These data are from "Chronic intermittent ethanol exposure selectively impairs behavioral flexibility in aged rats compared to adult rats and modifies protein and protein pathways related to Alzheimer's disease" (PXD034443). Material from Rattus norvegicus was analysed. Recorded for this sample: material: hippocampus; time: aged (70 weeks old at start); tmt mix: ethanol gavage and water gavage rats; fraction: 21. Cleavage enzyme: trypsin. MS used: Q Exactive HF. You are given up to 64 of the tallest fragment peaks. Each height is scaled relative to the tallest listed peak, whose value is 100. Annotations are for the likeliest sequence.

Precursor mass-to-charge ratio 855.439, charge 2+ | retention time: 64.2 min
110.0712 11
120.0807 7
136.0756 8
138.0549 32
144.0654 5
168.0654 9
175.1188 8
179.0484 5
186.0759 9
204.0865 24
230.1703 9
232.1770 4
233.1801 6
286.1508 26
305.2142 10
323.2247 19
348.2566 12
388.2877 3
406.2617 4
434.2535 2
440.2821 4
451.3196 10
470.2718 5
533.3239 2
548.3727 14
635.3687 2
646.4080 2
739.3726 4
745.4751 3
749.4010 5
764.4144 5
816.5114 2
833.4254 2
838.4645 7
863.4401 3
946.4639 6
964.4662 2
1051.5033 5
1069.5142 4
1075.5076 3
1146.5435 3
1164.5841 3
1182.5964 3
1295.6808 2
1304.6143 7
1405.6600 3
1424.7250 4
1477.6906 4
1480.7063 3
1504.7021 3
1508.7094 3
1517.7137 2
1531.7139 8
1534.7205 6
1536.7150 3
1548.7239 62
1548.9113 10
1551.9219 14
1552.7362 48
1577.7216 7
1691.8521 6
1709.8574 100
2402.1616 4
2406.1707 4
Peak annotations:
175.1188  y1
286.1508  y2
305.2142  intact tag
406.2617  b1
635.3687  b4
764.4144  b5
946.4639  y8
964.4662  b7-H2O
1051.5033  b8-H2O
1069.5142  b8
1075.5076  y9
1146.5435  y10
1164.5841  b9-H2O
1182.5964  b9
1295.6808  b10
1304.6143  y12
1424.7250  b11
1709.8574  p
Proposed sequence: [TMTpro]-TGTAEMSSILEE[Dehydrated]R
Confidence: 0.40
Observed mass: 1708.863 Da